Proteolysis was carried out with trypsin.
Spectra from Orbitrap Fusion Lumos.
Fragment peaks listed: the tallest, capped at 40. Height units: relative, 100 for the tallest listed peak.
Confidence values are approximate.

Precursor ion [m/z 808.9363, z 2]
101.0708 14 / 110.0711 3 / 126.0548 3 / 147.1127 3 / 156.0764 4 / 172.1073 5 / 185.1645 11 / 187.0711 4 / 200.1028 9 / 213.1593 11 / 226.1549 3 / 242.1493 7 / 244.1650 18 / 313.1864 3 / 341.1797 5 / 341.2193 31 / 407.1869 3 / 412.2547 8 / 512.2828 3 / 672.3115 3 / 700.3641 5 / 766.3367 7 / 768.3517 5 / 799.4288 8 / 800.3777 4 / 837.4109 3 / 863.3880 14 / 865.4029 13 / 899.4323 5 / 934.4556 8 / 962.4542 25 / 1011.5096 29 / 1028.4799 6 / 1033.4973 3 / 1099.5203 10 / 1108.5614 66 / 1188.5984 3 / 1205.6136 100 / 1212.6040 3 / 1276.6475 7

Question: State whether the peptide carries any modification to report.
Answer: Modifications to report: none.

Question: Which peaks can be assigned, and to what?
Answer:
147.1127	y1
244.1650	y2
700.3641	y7
799.4288	y8
1011.5096	y10
1108.5614	y11
1205.6136	y12
1276.6475	y13
213.1593	b2
341.2193	b3
412.2547	b4
226.1549	y2-H2O
1188.5984	y12-NH3
185.1645	a2
172.1073	int. QA-CO
200.1028	int. QA
242.1493	int. LQ
313.1864	int. LQA
101.0708	imm(Q)

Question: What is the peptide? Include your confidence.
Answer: VLQAPPPDVGNGEVPK (confidence 99%)
Another precursor seems to contribute: GEMSLAEVQC[Carbamidomethyl]HLDK [z=2] - b2 187.0711, y4 512.2828, y5 672.3115, y8 1028.4799, y9 1099.5203, y10 1212.6040